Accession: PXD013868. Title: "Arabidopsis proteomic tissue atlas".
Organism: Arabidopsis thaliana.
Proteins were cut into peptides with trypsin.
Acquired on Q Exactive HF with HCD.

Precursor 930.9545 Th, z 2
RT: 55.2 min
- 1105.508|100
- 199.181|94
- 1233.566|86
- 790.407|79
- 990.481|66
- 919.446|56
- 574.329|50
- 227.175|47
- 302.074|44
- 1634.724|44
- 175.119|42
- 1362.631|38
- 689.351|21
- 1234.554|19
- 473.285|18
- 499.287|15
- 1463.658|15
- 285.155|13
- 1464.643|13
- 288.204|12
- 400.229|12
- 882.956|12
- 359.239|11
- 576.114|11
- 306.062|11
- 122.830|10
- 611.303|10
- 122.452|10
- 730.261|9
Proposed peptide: IIGNTEQDAETDTNALR [99%]
Elemental formula: C75H125N23O32
Calculated monoisotopic mass: 1859.8861 Da
Share of listed intensity explained: 80%
Measured neutral mass: 1859.894 Da
Residues the ladder does not order: G3-N4
What each peak is:
mz,ion
1105.508,y10
199.181,a2
1233.566,y11
790.407,y7
990.481,y9
919.446,y8
574.329,y5
227.175,b2
1634.724,y15
175.119,y1
689.351,y6
473.285,y4
499.287,b5
1463.658,y13
285.155,internal IGN
288.204,y2
359.239,y3
611.303,b6-NH3